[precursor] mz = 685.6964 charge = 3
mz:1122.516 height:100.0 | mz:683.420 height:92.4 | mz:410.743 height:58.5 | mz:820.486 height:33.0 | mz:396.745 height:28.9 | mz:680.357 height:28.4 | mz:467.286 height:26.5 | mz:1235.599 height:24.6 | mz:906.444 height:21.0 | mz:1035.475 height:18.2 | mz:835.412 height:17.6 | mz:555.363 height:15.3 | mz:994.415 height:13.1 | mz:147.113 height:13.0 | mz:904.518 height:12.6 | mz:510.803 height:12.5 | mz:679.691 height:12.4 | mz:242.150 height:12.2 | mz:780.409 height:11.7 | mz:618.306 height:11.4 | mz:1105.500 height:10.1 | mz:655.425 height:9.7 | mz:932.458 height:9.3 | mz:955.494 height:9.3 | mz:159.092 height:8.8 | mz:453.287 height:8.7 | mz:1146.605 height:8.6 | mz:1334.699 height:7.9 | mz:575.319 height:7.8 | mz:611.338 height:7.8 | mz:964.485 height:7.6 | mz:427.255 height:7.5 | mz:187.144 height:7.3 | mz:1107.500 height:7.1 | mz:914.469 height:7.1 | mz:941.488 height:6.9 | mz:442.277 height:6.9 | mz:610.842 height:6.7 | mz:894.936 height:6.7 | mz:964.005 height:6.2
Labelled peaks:
m/z 147.11: y(1)+ +K
m/z 835.41: y(5)+
m/z 906.44: y(6)+ +A
m/z 1035.48: y(7)+ +E
m/z 1122.52: y(8)+ +S
m/z 1235.60: y(9)+ +L
m/z 618.31: y(9)++
m/z 914.47: y(14)++
m/z 442.28: b(4)+
m/z 555.36: b(5)+ +L
m/z 683.42: b(6)+ +Q
m/z 820.49: b(7)+ +H
m/z 410.74: b(7)++
m/z 467.29: b(8)++ +L
m/z 510.80: b(9)++ +S
m/z 575.32: b(10)++ +E
m/z 610.84: b(11)++ +A
m/z 1105.50: y(8)-NH3+
m/z 655.43: a(6)+
m/z 679.69: precursor-H2O+++
m/z 242.15: LQ internal
m/z 159.09: immonium W
m/z 611.34: b(11)++ 13C
Hits:
1. ARTILQHLSEAWRC[Carbamidomethyl]WK - high
Molecular formula: C92H143N29O23S | Precursor error: +2.0 ppm | Cleavages seen: 10 of 15 | Taxon: Homo sapiens | Precursor neutral mass: 2054.067 Da | Order not fixed by the main ion series: A1-R2, T3-I4, W12-W15

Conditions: Derived from Homo sapiens. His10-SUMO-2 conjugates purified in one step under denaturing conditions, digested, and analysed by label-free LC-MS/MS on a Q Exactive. Protein digestion was performed with trypsin. The experiment used HCD for fragmentation.